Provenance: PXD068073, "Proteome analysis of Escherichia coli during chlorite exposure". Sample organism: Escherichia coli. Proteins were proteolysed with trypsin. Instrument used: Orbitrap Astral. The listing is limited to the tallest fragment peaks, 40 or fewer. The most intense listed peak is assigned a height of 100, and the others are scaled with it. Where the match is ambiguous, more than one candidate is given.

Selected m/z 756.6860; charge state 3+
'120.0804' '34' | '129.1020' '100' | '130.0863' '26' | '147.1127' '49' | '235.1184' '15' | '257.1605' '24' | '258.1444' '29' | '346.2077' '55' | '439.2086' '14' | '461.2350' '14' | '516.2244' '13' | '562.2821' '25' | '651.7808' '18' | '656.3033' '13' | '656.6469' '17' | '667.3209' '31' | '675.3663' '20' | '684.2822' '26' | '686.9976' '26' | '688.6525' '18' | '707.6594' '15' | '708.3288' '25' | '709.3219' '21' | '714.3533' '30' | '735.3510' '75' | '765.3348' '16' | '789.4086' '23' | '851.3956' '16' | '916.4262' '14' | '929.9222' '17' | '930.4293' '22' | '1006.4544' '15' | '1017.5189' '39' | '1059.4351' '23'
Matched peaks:
147.11,y1+
346.21,y3+
461.24,y4+
562.28,y5+
675.37,y6+
789.41,y7+
1017.52,y9+
851.40,y14++
656.30,y16+++
688.65,y17+++
707.66,y18+++
439.21,b4+
129.10,y1-H2O+
130.09,y1-NH3+
257.16,y2-H2O+
258.14,y2-NH3+
765.33,b7-CH4SO+
1059.44,b9-CH4SO+
735.35,parent-CH4SO+++
120.08,imm. F
Leading candidate: FGPHQDM(+15.99)M(+15.99)FKDLNLTDAQK, 0.99
Molecular formula: C98H150N26O32S2
Monoisotopic mass: 2267.0351 Da
Precursor error: +0.5 ppm
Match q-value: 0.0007
From protein: Periplasmic chaperone Spy (spy, Q8XDZ4)
Organism: Escherichia coli
Residues whose order the peaks leave open: D6-K10, D11-L12, A17-Q18